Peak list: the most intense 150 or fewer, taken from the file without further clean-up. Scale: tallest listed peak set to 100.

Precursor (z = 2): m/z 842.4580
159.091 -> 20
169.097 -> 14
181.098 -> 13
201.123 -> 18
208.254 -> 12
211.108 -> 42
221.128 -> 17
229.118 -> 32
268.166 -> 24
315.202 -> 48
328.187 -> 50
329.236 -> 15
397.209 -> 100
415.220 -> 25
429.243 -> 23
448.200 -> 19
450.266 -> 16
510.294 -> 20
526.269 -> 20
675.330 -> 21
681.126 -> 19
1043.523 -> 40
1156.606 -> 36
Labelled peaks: 315.202 is y3; 429.243 is y4; 1043.523 is y10; 1156.606 is y11; 229.118 is b2; 328.187 is b3; 415.220 is b4; 526.269 is y5-NH3; 211.108 is b2-H2O; 397.209 is b4-H2O; 510.294 is b5-H2O; 201.123 is a2; 169.097 is PA internal
Proposed peptide: [+42.0106]-SVVSLLGVNVMNNPAK
Probability: 90%
Runners-up: none close
Molecular formula: C73H126N20O23S
Monoisotopic mass: 1682.9025 Da
Matched intensity: 73%
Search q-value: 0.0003
Order not fixed by the main ion series: S1-V2, G7-N12, P14-K16

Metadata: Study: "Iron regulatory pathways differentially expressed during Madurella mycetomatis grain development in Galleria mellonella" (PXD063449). Species: Madurella mycetomatis. The sample: strain: MM55; material: mycelia; treatment: iron limitation; time: 7 days; medium: iron-deplete yeast nitrogen base with glucose and glutamine, pH 6.5; extract: SDS lysate, FASP tryptic digest. Enzyme used for proteolysis: trypsin. Instrument: Q Exactive, HCD.